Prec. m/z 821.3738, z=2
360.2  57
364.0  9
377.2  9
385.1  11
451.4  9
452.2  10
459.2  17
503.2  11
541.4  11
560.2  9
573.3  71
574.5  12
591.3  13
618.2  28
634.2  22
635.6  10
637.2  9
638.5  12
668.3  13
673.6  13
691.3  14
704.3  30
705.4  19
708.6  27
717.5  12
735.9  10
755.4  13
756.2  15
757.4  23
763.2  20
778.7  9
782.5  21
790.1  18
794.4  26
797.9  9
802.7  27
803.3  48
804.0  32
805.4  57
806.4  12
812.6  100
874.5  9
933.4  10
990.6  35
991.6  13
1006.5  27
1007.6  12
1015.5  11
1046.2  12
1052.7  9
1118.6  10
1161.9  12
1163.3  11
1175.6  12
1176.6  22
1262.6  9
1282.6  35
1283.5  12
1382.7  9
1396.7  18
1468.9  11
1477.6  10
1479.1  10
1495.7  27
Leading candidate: MTM[+15.9949]SGQGQTMNVNVK
Chance of being right: 90%
Could also be: M[+15.9949]TMSGQGQTMNVNVK (confidence 5%)
Localization is not certain.
Molecular formula: C64H112N20O24S3
Calculated mass: 1640.7320 Da
Share of listed intensity explained: 47%
Order not shown by the fragments: M1-M3
Marked peaks (top candidate):
360.2,y3
459.2,y4
573.3,y5
704.3,y6
805.4,y7
933.4,y8
990.6,y9
1118.6,y10
1175.6,y11
1262.6,y12
1282.6,b12
1396.7,b13
1495.7,b14
634.2,b6-H2O
691.3,b7-H2O
1477.6,b14-H2O
812.6,prec-H2O 2+
574.5,y5 isotope
806.4,y7 isotope
991.6,y9 isotope
1283.5,b12 isotope

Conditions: The sample originates from Cutibacterium granulosum DSM 20700. Proteins were proteolysed with trypsin. Spectra were acquired by CID fragmentation; the instrument was Orbitrap Fusion Lumos. The fragment scans are low resolution (about ±0.5 m/z).